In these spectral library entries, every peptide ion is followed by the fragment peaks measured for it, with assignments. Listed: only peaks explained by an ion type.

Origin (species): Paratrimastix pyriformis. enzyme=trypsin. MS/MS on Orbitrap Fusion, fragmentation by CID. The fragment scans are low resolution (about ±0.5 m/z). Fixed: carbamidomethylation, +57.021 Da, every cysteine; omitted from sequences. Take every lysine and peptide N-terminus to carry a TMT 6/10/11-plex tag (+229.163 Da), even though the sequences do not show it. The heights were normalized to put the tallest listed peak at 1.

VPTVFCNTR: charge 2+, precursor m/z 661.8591
994.6	1.00 (y8)
329.3	0.32 (b1)
301.3	0.15 (a1)
626.6	0.06 (b4)
653.1	0.06 (precursor-H2O 2+)
773.4	0.03 (b5)
933.6	0.02 (b6)
1148.8	0.01 (b8)
527.5	0.01 (b3)
1047.7	0.01 (b7)
Est. probability: 99%

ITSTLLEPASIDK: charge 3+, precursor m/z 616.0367
669.5	1.00 (b11-H2O 2+)
491.3	0.89 (y2)
430.3	0.84 (y6 2+)
678.3	0.46 (b11 2+)
859.7	0.25 (y6)
494.4	0.25 (b7 2+)
578.5	0.22 (b9 2+)
604.2	0.18 (y3)
691.4	0.13 (y4)
745.4	0.12 (b5)
376.3	0.10 (y1)
492.2	0.10 (y2 iso1)
858.5	0.10 (b6)
473.3	0.06 (y2-H2O)
621.9	0.05 (b10 2+)
841.5	0.03 (y6-H2O)
762.4	0.02 (y5)
632.5	0.02 (b4)
605.3	0.02 (y3 iso1)
692.5	0.01 (y4 iso1)
746.5	0.01 (b5 iso1)
Est. probability: 99%

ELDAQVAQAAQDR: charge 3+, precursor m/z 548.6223
578.5	1.00 (b9 2+)
443.4	0.84 (b6 2+)
478.9	0.72 (b7 2+)
489.2	0.48 (y4)
688.3	0.37 (y6)
560.3	0.32 (y5)
786.4	0.32 (b5)
614.0	0.28 (b10 2+)
759.4	0.21 (y7)
418.2	0.17 (y3)
885.7	0.15 (b6)
380.3	0.11 (y7 2+)
393.8	0.10 (b5 2+)
290.2	0.08 (y2)
429.7	0.07 (y8 2+)
490.2	0.06 (y4 iso1)
689.4	0.06 (y6 iso1)
587.2	0.05 (b3)
344.8	0.05 (y6 2+)
787.4	0.05 (b5 iso1)
956.5	0.05 (b7)
858.4	0.05 (y8)
760.4	0.05 (y7 iso1)
658.4	0.04 (b4)
677.9	0.03 (b11 2+)
561.4	0.03 (y5 iso1)
175.2	0.03 (y1)
419.2	0.02 (y3 iso1)
Est. probability: 99%

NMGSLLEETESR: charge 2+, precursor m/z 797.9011
789.2	1.00 (precursor-H2O 2+)
974.6	0.53 (b7)
1103.8	0.47 (b8)
1120.7	0.44 (y10)
1333.7	0.42 (b10)
845.6	0.36 (b6)
732.5	0.34 (b5)
621.2	0.32 (y5)
492.2	0.28 (y4)
1251.8	0.27 (y11)
262.2	0.25 (y2)
344.3	0.23 (b1)
475.3	0.18 (b2)
863.5	0.17 (y7)
619.3	0.17 (b4)
1204.7	0.11 (b9)
1063.6	0.11 (y9)
1315.8	0.11 (b10-H2O)
750.3	0.10 (y6)
976.5	0.10 (y8)
447.3	0.09 (a2)
1420.8	0.09 (b11)
532.3	0.08 (b3)
1334.7	0.07 (b10 iso1)
316.3	0.06 (a1)
714.3	0.05 (b5-H2O)
601.4	0.05 (b4-H2O)
946.6	0.04 (a7)
1305.8	0.04 (a10)
1186.6	0.04 (b9-H2O)
591.4	0.03 (a4)
245.3	0.03 (y2-NH3)
1402.8	0.03 (b11-H2O)
1075.6	0.03 (a8)
493.2	0.03 (y4 iso1)
1421.8	0.03 (b11 iso1)
622.2	0.03 (y5 iso1)
Est. probability: 99%